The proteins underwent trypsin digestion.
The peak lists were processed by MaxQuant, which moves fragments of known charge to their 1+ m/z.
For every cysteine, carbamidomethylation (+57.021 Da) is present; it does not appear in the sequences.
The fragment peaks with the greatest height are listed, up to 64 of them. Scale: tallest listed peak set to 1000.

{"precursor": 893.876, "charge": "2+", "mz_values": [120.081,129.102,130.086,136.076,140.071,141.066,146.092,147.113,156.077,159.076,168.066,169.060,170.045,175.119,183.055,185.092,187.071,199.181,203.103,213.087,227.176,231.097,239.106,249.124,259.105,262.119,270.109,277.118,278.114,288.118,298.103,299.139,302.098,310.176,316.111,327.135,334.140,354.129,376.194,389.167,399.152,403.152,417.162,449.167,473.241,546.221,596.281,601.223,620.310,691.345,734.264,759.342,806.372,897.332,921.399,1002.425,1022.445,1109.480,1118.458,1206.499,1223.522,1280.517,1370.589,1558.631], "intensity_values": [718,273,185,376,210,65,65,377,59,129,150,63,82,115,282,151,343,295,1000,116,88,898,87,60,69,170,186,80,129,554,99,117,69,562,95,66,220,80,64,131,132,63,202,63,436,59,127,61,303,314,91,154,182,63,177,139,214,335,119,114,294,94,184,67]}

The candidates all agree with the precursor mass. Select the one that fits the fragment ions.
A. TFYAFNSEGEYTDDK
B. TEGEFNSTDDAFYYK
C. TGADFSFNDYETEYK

Option B: TEGEFNSTDDAFYYK.

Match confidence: high, 99%
Peak labels: 120.081 = immonium F, 129.102 = y(1)-H2O, 130.086 = y(1)-NH3, 136.076 = immonium Y, 147.113 = y(1), 159.076 = internal EG-CO, 169.060 = internal EG-H2O, 187.071 = internal EG, 203.103 = a(2), 213.087 = b(2)-H2O, 231.097 = b(2), 249.124 = internal EF-CO, 259.105 = internal EF-H2O, 262.119 = internal FN, 270.109 = b(3)-H2O, 277.118 = internal EF, 288.118 = b(3), 299.139 = internal YY-CO, 302.098 = internal DDA, 310.176 = y(2), 327.135 = internal YY, 334.140 = internal GEF, 389.167 = a(4), 399.152 = b(4)-H2O, 417.162 = b(4), 449.167 = internal DDAF, 473.241 = y(3), 546.221 = b(5)-H2O, 620.310 = y(4), 691.345 = y(5), 806.372 = y(6), 921.399 = y(7), 1022.445 = y(8), 1109.480 = y(9), 1206.499 = y(10)-NH3, 1223.522 = y(10), 1370.589 = y(11)